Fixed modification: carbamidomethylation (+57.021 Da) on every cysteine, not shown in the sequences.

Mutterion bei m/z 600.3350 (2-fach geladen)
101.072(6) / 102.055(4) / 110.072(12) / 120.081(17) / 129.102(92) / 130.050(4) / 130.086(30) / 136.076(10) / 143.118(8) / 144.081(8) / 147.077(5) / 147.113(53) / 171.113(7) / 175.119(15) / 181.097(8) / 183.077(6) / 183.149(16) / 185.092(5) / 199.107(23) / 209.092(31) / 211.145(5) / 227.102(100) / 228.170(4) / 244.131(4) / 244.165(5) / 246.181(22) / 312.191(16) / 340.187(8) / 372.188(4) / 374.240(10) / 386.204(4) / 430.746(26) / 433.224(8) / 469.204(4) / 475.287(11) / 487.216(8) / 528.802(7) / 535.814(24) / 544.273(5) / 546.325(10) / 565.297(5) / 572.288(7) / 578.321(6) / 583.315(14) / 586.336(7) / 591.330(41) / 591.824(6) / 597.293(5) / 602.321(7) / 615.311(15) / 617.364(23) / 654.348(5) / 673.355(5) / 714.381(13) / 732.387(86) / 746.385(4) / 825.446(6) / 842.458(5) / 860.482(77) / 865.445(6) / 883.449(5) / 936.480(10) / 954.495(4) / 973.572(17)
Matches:
* (fo)-TPIKDAATGAVK [85%]
* T(fo)PIKDAATGAVK [5%]
Too few site-determining ions to place the modification firmly.
Elemental formula: C52H90N14O18
Monoisotopic mass: 1198.6558 Da
Matched intensity: 80%
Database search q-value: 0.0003
Taxon: Mus musculus
Measured neutral mass: 1198.655 Da
Assigned peaks (first sequence): y1 (147.113), y2 (246.181), y4 (374.240), y5 (475.287), y6 (546.325), y7 (617.364), y8 (732.387), y9 (860.482), y9^2 (430.746), y10 (973.572), y11^2 (535.814), b1 (130.050), b2 (227.102), b3 (340.187), b6 (654.348), b9 (883.449), b10 (954.495), y1-H2O (129.102), y1-NH3 (130.086), y2-H2O (228.170), y8-H2O (714.381), b2-H2O (209.092), b5-H2O (565.297), b9-H2O (865.445), b9-H2O^2 (433.224), b10-H2O (936.480), a1 (102.055), a2 (199.107), a3 (312.191), precursor-H2O^2 (591.330), precursor-NH3^2 (591.824), internal-AV-CO (143.118), internal-AV (171.113), internal-PI-CO (183.149), internal-PI (211.145), internal-KD (244.131), internal-KDAA (386.204)

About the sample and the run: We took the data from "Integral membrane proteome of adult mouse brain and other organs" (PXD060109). The sample is from Mus musculus. The sample: genotype: wild type; material: heart; extract: integral membrane fraction (carbonate-extracted); time: adult. The protease here was trypsin.